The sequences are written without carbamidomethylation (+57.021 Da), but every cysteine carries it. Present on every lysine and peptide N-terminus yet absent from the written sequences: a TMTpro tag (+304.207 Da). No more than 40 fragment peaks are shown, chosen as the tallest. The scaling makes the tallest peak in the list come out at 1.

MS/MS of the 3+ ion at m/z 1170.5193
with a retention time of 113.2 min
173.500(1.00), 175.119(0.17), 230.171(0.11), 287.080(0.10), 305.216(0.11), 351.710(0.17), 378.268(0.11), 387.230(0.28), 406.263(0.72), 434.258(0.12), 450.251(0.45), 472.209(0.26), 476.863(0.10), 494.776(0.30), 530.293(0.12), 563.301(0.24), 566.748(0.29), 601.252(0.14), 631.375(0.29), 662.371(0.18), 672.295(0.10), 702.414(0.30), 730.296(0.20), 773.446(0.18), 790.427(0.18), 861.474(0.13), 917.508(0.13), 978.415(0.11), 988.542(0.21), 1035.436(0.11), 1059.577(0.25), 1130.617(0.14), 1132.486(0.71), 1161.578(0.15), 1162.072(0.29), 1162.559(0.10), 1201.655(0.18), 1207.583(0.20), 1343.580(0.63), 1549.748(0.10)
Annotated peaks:
- y1, 175.12
- y3, 472.21
- y4, 601.25
- y5, 730.30
- y7, 978.42
- y8, 1035.44
- y9, 1132.49
- y9(2+), 566.75
- y11, 1343.58
- y11(2+), 672.30
- b1, 406.26
- b4, 631.38
- b5, 702.41
- b6, 773.45
- b8, 917.51
- b9, 988.54
- b10, 1059.58
- b11, 1130.62
- b12, 1201.66
- a1, 378.27
- tag ion, 305.22
Matches:
1) TPGAAASGAAAASEDGSCGCLPNPGTFEECHR: confident, 99%
Mods: only the fixed ones; Calculated mass: 3508.5367 Da; Precursor mass error: -0.2 ppm; Bond coverage: 17 of 31; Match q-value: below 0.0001; Source protein: Mitochondrial import receptor subunit TOM40 homolog (Tomm40, Q9QYA2); Protein positions: 57-88

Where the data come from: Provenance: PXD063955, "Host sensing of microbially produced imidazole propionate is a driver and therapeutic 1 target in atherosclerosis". The sample is from Mus musculus. The digesting enzyme was trypsin. Spectra were recorded on Orbitrap Fusion using HCD fragmentation.